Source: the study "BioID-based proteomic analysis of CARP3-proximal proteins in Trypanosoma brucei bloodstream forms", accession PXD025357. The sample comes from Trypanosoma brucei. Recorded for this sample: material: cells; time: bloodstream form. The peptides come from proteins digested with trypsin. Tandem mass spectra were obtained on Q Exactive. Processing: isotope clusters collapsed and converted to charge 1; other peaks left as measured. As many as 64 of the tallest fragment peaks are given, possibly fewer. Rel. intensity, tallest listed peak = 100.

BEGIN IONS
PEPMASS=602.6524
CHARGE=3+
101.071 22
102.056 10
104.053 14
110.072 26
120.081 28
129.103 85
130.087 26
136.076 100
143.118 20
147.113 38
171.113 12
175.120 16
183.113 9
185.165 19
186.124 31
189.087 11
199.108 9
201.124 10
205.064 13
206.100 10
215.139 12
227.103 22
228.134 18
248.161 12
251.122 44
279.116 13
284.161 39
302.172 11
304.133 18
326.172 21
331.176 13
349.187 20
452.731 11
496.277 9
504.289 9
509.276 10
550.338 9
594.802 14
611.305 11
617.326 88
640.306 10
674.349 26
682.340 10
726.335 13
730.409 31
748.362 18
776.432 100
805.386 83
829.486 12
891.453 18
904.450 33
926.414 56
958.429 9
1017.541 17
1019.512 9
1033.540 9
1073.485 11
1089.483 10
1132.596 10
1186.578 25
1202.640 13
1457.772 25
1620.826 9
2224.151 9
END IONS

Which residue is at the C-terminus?
Lysine, written K.

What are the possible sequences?
* GKYPEVLQDPEFQKK	99%

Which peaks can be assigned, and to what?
{"imm. Q": 101.07, "imm. E": 102.06, "imm. F": 120.08, "y1-H2O+": 129.10, "y1-NH3+": 130.09, "imm. Y": 136.08, "y1+": 147.11, "b2+": 186.12, "internal-PEV": 326.17, "b3-H2O+": 331.18, "b3+": 349.19, "y4+": 550.34, "b6+": 674.35, "internal-PEVLQD": 682.34, "y6+": 776.43, "y7+": 891.45, "y8+": 1019.51, "y9+": 1132.60, "y12+": 1457.77, "y13+": 1620.83}

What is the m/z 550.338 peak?
m/z 550.338 is labelled y4+, which refers to the last 4 residues (FQKK), charge 1+.